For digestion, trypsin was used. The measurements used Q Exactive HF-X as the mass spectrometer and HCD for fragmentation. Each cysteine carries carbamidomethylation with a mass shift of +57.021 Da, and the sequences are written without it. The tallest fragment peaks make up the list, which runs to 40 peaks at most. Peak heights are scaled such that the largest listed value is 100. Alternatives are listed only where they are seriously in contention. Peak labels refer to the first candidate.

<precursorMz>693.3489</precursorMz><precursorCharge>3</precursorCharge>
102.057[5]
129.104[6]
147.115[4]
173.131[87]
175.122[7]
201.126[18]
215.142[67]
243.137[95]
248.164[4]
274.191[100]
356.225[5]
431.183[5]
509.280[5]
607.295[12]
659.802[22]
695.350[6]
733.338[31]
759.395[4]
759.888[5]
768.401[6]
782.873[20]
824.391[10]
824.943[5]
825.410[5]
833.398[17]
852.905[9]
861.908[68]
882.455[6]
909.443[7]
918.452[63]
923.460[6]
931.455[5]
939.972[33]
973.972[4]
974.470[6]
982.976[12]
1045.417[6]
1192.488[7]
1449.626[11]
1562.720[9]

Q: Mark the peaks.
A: 175.122 y1 +R; 274.191 y2 +V; 607.295 y5 +SMD; 659.802 y11^2+; 733.338 y12^2+ +F; 782.873 y13^2+ +V; 833.398 y14^2+ +T; 861.908 y15^2+ +G; 918.452 y16^2+ +I; 982.976 y17^2+ +E; 243.137 b2 +IE; 356.225 b3 +I; 824.391 y14-H2O^2+; 852.905 y15-H2O^2+; 909.443 y16-H2O^2+; 973.972 y17-H2O^2+; 215.142 a2; 102.057 Imm-E; 974.470 y17-H2O^2+ iso1

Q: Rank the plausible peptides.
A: IEIGTVFPNNRDDSMDVR, very strong
Looks chimeric with: SIDDIQELNKVEADNFTK [z=3] - 147.115 y1; 201.126 b2; 248.164 y2; 431.183 b4; 509.280 y4; 695.350 y6; 923.460 y8